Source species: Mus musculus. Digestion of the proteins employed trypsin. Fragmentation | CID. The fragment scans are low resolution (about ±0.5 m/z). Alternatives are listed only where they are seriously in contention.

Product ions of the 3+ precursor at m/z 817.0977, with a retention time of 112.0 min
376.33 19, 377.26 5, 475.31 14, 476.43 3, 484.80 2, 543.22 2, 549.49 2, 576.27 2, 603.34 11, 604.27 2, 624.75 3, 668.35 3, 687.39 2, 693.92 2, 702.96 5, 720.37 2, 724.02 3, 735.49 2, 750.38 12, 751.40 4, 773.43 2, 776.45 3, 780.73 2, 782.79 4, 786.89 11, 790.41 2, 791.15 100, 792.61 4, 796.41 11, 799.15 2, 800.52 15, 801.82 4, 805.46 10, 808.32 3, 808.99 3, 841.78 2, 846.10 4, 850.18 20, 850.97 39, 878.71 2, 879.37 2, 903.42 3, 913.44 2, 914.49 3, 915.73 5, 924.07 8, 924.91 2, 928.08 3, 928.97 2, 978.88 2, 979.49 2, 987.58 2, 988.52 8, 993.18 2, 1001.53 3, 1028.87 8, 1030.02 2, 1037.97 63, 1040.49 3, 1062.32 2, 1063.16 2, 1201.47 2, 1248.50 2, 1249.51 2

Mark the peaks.
| m/z | ion |
|---|---|
| 376.33 | y1 +K[TMT6plex] |
| 475.31 | y2 +V |
| 603.34 | y3 +Q |
| 750.38 | y4 +F |
| 800.52 | y11^2 |
| 687.39 | b5 |
| 1248.50 | b9 |
| 624.75 | b9^2 |
| 668.35 | b10^2 +S |
| 924.07 | b14^2 |
| 1037.97 | b16^2 +QV |
| 850.18 | b13^2 or b6 |
| 1028.87 | b16-H2O^2 or b16-NH3^2 |
| 377.26 | y1 iso1 |
| 476.43 | y2 iso1 |
| 604.27 | y3 iso1 |
| 751.40 | y4 iso1 |
| 1249.51 | b9 iso1 |

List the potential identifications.
1) [TMT6plex]-LSLGSYPDWSSNYFQVK[TMT6plex] (firm)

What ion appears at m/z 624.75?
m/z 624.75 is assigned as b9^2, that is, the first 9 residues (LSLGSYPDW), charge 2+.

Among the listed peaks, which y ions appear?
y1, y2, y3, y4 and y11.

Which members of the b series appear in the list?
b5, b9, b10, b14 and b16.

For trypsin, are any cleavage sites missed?
No missed cleavages.